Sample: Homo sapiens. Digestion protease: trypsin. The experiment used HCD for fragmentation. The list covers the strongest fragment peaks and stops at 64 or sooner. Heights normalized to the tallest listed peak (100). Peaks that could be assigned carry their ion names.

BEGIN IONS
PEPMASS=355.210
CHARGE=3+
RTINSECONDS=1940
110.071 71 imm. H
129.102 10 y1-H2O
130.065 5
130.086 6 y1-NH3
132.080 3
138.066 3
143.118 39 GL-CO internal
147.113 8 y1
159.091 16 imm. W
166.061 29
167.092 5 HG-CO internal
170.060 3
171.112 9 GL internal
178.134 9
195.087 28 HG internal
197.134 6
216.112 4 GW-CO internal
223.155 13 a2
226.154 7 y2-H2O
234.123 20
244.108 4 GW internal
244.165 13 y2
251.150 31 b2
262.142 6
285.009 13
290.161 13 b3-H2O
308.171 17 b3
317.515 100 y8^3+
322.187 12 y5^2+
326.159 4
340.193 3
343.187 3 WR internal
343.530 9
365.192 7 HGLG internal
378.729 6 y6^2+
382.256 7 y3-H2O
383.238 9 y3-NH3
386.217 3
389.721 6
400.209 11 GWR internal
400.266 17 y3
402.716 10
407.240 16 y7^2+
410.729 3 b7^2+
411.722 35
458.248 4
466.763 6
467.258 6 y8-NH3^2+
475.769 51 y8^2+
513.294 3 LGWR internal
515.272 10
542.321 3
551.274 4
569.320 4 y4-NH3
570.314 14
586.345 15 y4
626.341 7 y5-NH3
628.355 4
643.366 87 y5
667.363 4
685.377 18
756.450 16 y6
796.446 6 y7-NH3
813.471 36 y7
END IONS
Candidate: IHGLGWRPK
ID confidence: almost certain
PTMs: none; Molecular formula: C50H78N16O10; Calculated mass: 1062.6087 Da; Share of listed intensity explained: 75%; Species: Homo sapiens; Observed mass: 1062.608 Da; Residues whose order the peaks leave open: none